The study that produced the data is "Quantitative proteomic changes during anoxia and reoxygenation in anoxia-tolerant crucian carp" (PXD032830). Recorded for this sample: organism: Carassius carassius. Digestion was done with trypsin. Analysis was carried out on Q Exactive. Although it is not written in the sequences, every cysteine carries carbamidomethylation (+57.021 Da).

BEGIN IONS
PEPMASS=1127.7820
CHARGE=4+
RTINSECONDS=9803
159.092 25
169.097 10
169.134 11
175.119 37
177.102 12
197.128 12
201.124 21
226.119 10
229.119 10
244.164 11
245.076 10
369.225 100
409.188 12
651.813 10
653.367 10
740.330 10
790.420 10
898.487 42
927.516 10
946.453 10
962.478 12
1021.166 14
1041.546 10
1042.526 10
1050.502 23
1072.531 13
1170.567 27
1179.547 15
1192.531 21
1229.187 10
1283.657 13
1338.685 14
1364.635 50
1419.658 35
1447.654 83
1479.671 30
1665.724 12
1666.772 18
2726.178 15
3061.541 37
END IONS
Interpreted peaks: y1 = 175.119, y6 = 790.420, y8 = 1050.502, y9 = 1179.547, y11 = 1364.635, y12(2+) = 740.330, y26(3+) = 1021.166, b8 = 962.478, b10 = 1192.531, b13 = 1447.654, a13 = 1419.658, int(PA) = 169.097, int(LS) = 201.124, int(PQ) = 226.119, int(LD) = 229.119, int(ED) = 245.076, imm(W) = 159.092
Putative peptide: IRFMLGEDDDSPAPPQLFTELDELLSVDGQEMEWKETAR
Conf.: 90%
Modified residues: none | Elemental formula: C197H303N49O68S2 | Mass error: -4.7 ppm | Bonds covered: 9 of 38